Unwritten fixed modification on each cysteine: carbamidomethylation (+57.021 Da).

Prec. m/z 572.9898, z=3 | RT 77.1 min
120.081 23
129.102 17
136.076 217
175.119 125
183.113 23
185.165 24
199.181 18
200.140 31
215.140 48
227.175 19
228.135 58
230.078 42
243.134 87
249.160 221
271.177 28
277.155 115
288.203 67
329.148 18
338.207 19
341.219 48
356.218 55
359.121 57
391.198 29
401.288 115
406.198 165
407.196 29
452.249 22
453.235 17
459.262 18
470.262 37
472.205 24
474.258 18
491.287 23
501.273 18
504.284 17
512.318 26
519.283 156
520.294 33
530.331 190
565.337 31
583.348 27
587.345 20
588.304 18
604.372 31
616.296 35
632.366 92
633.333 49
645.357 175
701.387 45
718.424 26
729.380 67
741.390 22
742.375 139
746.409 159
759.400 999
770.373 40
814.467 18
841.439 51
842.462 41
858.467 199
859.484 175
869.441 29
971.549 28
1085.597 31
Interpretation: YIELLNLVNDEILR (0.99)
Mass error: +1.0 ppm | Organism: Photorhabdus laumondii | Neutral mass: 1715.948 Da
Fragment annotation:
120.081 23 ?
129.102 17 ?
136.076 217 Imm-Y
175.119 125 y1
183.113 23 ?
185.165 24 ?
199.181 18 internal LL-CO
200.140 31 internal LN-CO
215.140 48 internal IE-CO
227.175 19 internal LL
228.135 58 internal LN
230.078 42 internal ND
243.134 87 internal IE
249.160 221 a2
271.177 28 y2-NH3
277.155 115 b2
288.203 67 y2
329.148 18 internal VND
338.207 19 internal IEL-H2O
341.219 48 internal LLN
356.218 55 internal IEL
359.121 57 internal NDE
391.198 29 ?
401.288 115 y3
406.198 165 b3
407.196 29 b3 M+1
452.249 22 ?
453.235 17 ?
459.262 18 ?
470.262 37 internal ELLN
472.205 24 internal NDEI
474.258 18 ?
491.287 23 a4
501.273 18 b4-H2O
504.284 17 ?
512.318 26 y4-H2O
519.283 156 b4
520.294 33 b4 M+1
530.331 190 y4
565.337 31 ?
583.348 27 ?
587.345 20 ?
588.304 18 ?
604.372 31 a5
616.296 35 ?
632.366 92 b5
633.333 49 ?
645.357 175 y5
701.387 45 ?
718.424 26 a6
729.380 67 b6-NH3
741.390 22 y6-H2O
742.375 139 y6-NH3
746.409 159 b6
759.400 999 y6
770.373 40 ?
814.467 18 ?
841.439 51 y7-NH3
842.462 41 b7-NH3
858.467 199 y7
859.484 175 y7 M+1
869.441 29 ?
971.549 28 y8
1085.597 31 y9

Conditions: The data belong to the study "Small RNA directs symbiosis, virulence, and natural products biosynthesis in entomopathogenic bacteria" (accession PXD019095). The biological material was derived from Photorhabdus laumondii. Proteolysis was carried out with trypsin. Recorded on Q Exactive.